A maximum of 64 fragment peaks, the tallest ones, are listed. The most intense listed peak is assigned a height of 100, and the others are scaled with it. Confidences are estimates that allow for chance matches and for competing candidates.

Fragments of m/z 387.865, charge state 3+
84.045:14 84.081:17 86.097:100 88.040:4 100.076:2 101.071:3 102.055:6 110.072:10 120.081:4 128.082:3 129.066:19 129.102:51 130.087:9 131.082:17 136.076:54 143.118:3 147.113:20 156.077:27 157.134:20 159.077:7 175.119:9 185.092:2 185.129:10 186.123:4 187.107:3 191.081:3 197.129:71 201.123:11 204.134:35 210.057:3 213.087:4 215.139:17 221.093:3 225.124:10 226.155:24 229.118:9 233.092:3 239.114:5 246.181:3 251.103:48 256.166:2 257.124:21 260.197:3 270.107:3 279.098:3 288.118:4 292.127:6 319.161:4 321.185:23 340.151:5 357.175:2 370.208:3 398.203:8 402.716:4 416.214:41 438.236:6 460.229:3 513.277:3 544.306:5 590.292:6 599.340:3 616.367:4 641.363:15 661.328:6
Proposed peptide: EIDYPKPDGK
Confidence: 99%
Modified residues: none | Calculated monoisotopic mass: 1160.5714 Da | Share of listed intensity explained: 66% | Protein: Electron transfer flavoprotein-ubiquinone oxidoreductase, mitochondrial (let-721, Q11190)
Annotated peaks:
ion	m/z
imm(E-H2O)	84.045
imm(K-NH3)	84.081
imm(L/I)	86.097
imm(D)	88.040
a(1)	102.055
y(1)-H2O	129.102
y(1)-NH3	130.087
imm(Y)	136.076
y(1)	147.113
internal PD-CO	185.092
y(2)-H2O	186.123
y(2)-NH3	187.107
internal ID-CO	201.123
y(2)	204.134
internal PD	213.087
a(2)	215.139
b(2)-H2O	225.124
internal PK	226.155
internal ID	229.118
internal DY-CO	251.103
internal PDG	270.107
internal DY	279.098
y(3)	319.161
y(6)++	321.185
b(3)-H2O	340.151
y(4)-H2O	398.203
y(7)++	402.716
y(4)	416.214
internal PKPD	438.236
y(8)++	460.229
y(5)	544.306
y(6)	641.363

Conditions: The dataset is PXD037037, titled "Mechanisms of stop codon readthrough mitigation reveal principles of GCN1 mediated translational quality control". Species in the dataset: Caenorhabditis elegans and Homo sapiens. Peptides were generated by digestion with trypsin. MS instrument: Q Exactive HF | fragmentation: HCD.